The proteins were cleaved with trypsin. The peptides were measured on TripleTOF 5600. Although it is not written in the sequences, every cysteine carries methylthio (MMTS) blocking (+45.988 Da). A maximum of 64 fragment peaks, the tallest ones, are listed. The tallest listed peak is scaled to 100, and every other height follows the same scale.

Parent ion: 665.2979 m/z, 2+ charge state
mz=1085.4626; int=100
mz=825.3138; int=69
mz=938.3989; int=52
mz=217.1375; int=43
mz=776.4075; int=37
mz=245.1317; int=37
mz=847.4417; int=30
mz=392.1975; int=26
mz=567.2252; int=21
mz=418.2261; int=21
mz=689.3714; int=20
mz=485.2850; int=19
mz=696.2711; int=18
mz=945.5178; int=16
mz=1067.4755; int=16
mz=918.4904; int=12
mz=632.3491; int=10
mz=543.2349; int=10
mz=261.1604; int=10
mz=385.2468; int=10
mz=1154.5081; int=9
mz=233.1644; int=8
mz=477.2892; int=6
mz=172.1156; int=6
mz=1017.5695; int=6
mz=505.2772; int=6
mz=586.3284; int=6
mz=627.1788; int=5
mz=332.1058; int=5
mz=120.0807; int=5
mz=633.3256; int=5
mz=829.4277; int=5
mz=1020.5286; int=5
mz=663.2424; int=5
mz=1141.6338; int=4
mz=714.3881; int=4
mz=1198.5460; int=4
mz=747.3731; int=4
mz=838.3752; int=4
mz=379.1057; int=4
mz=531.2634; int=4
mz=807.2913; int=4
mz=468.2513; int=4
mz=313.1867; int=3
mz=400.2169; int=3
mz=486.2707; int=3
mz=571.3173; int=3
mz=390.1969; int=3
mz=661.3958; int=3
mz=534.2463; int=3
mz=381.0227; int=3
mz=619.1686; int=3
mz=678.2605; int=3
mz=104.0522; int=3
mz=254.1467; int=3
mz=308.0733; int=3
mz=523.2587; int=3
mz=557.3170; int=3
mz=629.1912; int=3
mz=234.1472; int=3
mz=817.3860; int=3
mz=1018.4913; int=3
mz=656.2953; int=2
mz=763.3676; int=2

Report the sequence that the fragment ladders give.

Since the precursor at m/z 665.2979 has charge 2+, its neutral mass is 1328.581 Da.

y ladder as read from the C-terminus, with water plus a proton (19.018) as the base:
y2 234.1472: +215.1294 = maybe K + S; order not shown
y4 418.2261: +184.0789 = maybe P + S; order not shown
y5 567.2252: +148.9991 = C(+45.99)
y6 696.2711: +129.0459 = E
y7 825.3138: +129.0427 = E
y8 938.3989: +113.0851 = L/I
y9 1085.4626: +147.0637 = F
y10 1198.5460: +113.0834 = L/I
MH+ exceeds the last y ion by 131.04, corresponding to M

Take a proton (1.007) as the start and read the b series from the N-terminus:
b2 245.1317: +244.1244 = maybe F + P, or L/I + M; order not shown
b3 392.1975: +147.0658 = F
b4 505.2772: +113.0797 = L/I
b6 763.3676: +258.0904 = a gap consistent with E + E

Reading, N- to C-terminus: MLFLEEC[gap 184.0789][gap 215.1294] (unresolved stretches are given as masses). L stands for leucine or isoleucine, which have the same mass.

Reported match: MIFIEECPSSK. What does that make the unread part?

184.0789: PS, 184.085 by calculation
215.1294: SK, 215.127 by calculation
Its calculated mass is 1328.581 Da, and the precursor gives 1328.581.

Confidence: 0.99
Explained peaks: 104.0522 Imm-M, 120.0807 Imm-F, 217.1375 a2, 233.1644 int(IF-CO), 234.1472 y2, 245.1317 b2, 261.1604 int(IF), 390.1969 int(FIE), 392.1975 b3, 400.2169 y4-H2O, 418.2261 y4, 477.2892 a4, 505.2772 b4, 543.2349 y9++, 567.2252 y5, 656.2953 p-H2O++, 678.2605 y6-H2O, 696.2711 y6, 763.3676 b6, 807.2913 y7-H2O, 825.3138 y7, 938.3989 y8, 1067.4755 y9-H2O, 1085.4626 y9, 1198.5460 y10